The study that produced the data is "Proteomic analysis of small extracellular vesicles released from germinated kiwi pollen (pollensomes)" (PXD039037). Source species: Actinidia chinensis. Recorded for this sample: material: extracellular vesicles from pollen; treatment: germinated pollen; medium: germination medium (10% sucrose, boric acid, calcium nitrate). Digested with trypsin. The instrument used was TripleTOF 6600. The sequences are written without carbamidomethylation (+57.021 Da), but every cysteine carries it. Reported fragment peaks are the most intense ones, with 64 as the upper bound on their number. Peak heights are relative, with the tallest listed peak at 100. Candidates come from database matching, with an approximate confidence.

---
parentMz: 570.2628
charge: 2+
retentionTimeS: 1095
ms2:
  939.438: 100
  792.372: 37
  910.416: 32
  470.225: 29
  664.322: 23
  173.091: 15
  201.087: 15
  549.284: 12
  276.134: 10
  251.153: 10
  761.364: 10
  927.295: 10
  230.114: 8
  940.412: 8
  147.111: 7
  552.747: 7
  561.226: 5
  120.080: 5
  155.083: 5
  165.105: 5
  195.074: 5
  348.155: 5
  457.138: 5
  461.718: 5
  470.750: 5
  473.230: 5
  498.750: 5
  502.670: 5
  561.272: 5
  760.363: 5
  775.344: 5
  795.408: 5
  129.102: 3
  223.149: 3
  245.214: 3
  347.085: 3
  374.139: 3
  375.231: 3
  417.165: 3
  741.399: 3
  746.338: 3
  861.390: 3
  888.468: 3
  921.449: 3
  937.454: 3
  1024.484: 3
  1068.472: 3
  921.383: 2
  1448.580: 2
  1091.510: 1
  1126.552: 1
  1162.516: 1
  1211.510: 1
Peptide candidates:
  AEFQDSSVEK [0.99]
PTMs: none
Molecular formula: C48H74N12O20
Calculated mass: 1138.5142 Da
Mass error: -2.8 ppm
Matched intensity: 59%
Cleavages seen: 7 of 9
Stretches of unproven order: V8-E9
Identified fragments:
ion	m/z
y1	147.11
y3	375.23
y5	549.28
y6	664.32
y7	792.37
y8	939.44
y8^2+	470.23
y9	1068.47
b2	201.09
b3	348.16
y1-18	129.10
y7-17	775.34
y8-18	921.45
y8-17^2+	461.72
a2	173.09
int(FQ)	276.13
F immonium	120.08